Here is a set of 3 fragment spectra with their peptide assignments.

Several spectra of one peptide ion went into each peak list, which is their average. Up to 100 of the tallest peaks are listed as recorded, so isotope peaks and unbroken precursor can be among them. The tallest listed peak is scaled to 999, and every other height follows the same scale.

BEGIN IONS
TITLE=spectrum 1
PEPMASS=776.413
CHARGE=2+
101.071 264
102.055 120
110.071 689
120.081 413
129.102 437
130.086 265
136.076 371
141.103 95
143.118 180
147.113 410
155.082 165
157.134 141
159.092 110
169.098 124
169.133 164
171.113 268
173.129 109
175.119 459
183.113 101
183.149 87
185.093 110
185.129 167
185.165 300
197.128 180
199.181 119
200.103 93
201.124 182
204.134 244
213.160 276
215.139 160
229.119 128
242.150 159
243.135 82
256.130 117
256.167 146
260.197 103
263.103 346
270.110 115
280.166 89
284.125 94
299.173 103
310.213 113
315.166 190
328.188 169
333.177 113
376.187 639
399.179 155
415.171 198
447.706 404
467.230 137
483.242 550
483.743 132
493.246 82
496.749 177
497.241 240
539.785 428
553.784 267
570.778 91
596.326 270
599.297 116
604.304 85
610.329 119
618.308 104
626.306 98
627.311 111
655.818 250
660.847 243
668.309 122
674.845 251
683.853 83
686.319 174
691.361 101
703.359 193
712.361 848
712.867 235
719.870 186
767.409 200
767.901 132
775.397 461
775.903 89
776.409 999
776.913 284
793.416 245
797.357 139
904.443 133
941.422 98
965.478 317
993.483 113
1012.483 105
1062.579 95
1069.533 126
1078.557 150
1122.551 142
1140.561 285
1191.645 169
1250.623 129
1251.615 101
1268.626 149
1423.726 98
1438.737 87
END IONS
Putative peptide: LGIQAFEPVLIEGK with a potassium ion in place of a proton (+37.956 Da) (unlocalised) - secure
Annotated peaks: 776.409 -> precursor^2, 129.102 -> y1-H2O, 120.081 -> F immonium, 147.113 -> y1, 965.478 -> a9, 1140.561 -> y10, 776.913 -> precursor^2+i, 171.113 -> b2, 130.086 -> y1-NH3, 101.071 -> Q immonium, 204.134 -> y2, 767.409 -> precursor-H2O^2, 315.166 -> y3-H2O, 719.870 -> y13^2, 143.118 -> a2, 1268.626 -> y11, 1122.551 -> y10-H2O, 797.357 -> b7, 904.443 -> y8-H2O, 767.901 -> precursor-NH3^2, 1250.623 -> y11-H2O, 1069.533 -> y9, 102.055 -> E immonium, 333.177 -> y3, 993.483 -> b9, 310.213 -> int(PVL), 299.173 -> int(GIQ), 691.361 -> y12^2, 1251.615 -> y11-H2O+i, 626.306 -> y11-NH3^2, 1438.737 -> y13

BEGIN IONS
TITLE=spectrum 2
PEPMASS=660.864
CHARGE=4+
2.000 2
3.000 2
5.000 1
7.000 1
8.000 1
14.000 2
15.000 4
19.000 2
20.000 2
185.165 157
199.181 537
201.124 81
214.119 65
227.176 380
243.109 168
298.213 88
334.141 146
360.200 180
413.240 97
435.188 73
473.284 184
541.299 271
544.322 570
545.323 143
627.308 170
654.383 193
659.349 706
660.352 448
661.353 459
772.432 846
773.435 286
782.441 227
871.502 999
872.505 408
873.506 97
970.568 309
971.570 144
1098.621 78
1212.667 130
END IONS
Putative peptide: LLADAGIQLTFADVNQVVLDALNAR - secure
Annotated peaks: 871.502 -> y8, 772.432 -> y7, 544.322 -> y5, 199.181 -> a2, 872.505 -> y8+i, 227.176 -> b2, 970.568 -> y9, 773.435 -> y7+i, 541.299 -> b6, 782.441 -> b8, 654.383 -> b7, 473.284 -> y4, 360.200 -> y3, 243.109 -> int(NQ), 334.141 -> int(FAD), 971.570 -> y9+i, 545.323 -> y5+i, 1212.667 -> y11, 413.240 -> b4, 873.506 -> y8+2i, 298.213 -> b3, 1098.621 -> y10, 435.188 -> int(TFAD), 214.119 -> int(VN)

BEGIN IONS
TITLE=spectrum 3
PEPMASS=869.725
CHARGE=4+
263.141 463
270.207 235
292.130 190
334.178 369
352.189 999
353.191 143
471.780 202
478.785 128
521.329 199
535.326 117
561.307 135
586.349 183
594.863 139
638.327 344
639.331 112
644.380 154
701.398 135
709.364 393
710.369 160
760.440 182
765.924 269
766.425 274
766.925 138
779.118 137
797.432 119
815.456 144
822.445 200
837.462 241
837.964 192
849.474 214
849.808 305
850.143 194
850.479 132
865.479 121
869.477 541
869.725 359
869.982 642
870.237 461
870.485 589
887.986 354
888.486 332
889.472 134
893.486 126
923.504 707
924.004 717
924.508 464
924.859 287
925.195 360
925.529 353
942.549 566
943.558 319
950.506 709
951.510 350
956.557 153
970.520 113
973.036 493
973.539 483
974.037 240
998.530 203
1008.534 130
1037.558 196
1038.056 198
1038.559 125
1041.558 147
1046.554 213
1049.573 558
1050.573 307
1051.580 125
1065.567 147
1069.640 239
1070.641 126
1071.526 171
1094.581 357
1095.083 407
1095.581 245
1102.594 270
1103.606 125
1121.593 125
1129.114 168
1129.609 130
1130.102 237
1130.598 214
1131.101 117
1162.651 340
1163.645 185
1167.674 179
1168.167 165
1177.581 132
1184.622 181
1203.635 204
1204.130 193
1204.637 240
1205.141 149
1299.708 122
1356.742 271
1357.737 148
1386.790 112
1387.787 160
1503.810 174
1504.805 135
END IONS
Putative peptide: KLSTMKAPVIFAN[+0.9840]EVATGLFGHLVGAIAGGSVYR - secure
Annotated peaks: 924.004 -> y19^2+i, 950.506 -> y10, 923.504 -> y19^2, 869.982 -> precursor^4+i, 870.485 -> precursor^4+3i, 1049.573 -> y11, 973.036 -> y20^2, 973.539 -> y20^2+i, 924.508 -> y19^2+2i, 263.141 -> int(VY), 870.237 -> precursor^4+2i, 709.364 -> y7, 869.725 -> precursor^4, 887.986 -> y18^2, 951.510 -> y10+i, 638.327 -> y6, 1162.651 -> y12, 888.486 -> y18^2+i, 1050.573 -> y11+i, 1356.742 -> y14, 837.462 -> y17^2, 974.037 -> y20^2+2i, 1069.640 -> b10, 822.445 -> y8, 1038.056 -> y21^2+i, 1037.558 -> y21^2, 837.964 -> y17^2+i, 1163.645 -> y12+i, 760.440 -> b7, 1503.810 -> y15, 710.369 -> y7+i, 644.380 -> b12^2, 956.557 -> b9, 1357.737 -> y14+i, 561.307 -> b5, 1504.805 -> y15+i, 478.785 -> b9^2, 1070.641 -> b10+i, 893.486 -> y9, 1038.559 -> y21^2+2i, 1051.580 -> y11+2i, 1121.593 -> y23-H2O^2, 1299.708 -> y13, 865.479 -> precursor-NH3^4, 535.326 -> b10^2, 639.331 -> y6+i

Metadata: Origin (species): Escherichia coli. For these spectra the fragmentation method was HCD.